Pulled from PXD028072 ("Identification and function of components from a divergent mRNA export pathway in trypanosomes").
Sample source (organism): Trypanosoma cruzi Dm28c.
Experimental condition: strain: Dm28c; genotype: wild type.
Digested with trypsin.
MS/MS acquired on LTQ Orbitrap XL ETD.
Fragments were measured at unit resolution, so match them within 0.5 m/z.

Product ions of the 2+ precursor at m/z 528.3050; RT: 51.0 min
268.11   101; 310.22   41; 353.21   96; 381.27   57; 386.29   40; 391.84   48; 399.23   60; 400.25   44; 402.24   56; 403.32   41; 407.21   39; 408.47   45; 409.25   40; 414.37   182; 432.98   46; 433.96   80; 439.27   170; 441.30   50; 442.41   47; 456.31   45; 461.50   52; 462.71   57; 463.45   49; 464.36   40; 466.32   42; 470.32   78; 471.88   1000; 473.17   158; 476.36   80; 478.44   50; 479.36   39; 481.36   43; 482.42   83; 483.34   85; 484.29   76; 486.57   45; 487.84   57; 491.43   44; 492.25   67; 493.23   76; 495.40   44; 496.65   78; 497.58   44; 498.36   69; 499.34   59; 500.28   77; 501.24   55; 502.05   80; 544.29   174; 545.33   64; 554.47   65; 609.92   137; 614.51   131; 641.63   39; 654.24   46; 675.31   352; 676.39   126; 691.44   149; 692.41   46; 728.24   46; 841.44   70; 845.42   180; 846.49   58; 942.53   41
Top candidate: IPGIMAAINR (confidence 0.99)
Modified residues: none; Error: -0.3 ppm; Intensity explained: 44%; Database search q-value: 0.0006; Residues whose order the peaks leave open: I8-R10
Ions assigned:
471.88 y9 2+
675.31 y6
845.42 y8
544.29 y5
473.17 y4
676.39 y6 iso1
268.11 b3
353.21 a4
545.33 y5 iso1
846.49 y8 iso1
381.27 b4
402.24 y3
654.24 b7
456.31 y4-NH3
942.53 y9